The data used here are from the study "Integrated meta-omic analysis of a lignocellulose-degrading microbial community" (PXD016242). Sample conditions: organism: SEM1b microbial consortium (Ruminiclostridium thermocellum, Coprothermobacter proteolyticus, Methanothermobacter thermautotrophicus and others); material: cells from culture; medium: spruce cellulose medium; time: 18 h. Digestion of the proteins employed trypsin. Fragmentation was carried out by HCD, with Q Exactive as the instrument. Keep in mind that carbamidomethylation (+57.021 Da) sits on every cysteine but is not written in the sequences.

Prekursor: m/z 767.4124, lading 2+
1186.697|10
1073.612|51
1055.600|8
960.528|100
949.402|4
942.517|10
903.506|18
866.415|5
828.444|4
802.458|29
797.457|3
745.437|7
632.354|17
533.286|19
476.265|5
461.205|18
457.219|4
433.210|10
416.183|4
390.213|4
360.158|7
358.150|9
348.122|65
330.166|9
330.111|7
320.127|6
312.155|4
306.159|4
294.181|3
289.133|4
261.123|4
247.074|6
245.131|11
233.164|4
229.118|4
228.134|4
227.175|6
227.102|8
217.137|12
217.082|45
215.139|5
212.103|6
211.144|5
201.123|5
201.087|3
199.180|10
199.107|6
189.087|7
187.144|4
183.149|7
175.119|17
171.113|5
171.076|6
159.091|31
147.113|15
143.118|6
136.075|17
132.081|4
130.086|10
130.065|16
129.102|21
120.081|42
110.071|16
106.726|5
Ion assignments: y_1 +R (175.119), y_2 +M (306.159), y_4 +GI (476.265), y_5 +G (533.286), y_6 +V (632.354), y_7 +L (745.437), y_8 +G (802.458), y_9 +T (903.506), y_10 +G (960.528), y_11 +L (1073.612), y_12 +L (1186.697), b_2 +TD (217.082), b_3 +M (348.122), b_4 +L (461.205), y_2-NH3 (289.133), y_10-H2O (942.517), y_11-H2O (1055.600), b_3-H2O (330.111), a_2 (189.087), a_3 (320.127), a_4 (433.210), int LG-CO (143.118), int LG (171.113), int LL-CO (199.180), int ML-CO (217.137), int LL (227.175), int GGI (228.134), int ML (245.131), int DM (247.074), int DML (360.158)
Best hit: TDMLLGTGLVGGIMR (almost certain)
Share of listed intensity explained: 64%
Protein match: FAD-dependent pyridine nucleotide-disulfide oxidoreductase (TEPIRE1_1469, F4LUX7)
Position in protein: 33-47
Species: Tepidanaerobacter acetatoxydans
Order not shown by the fragments: T1-D2, G12-I13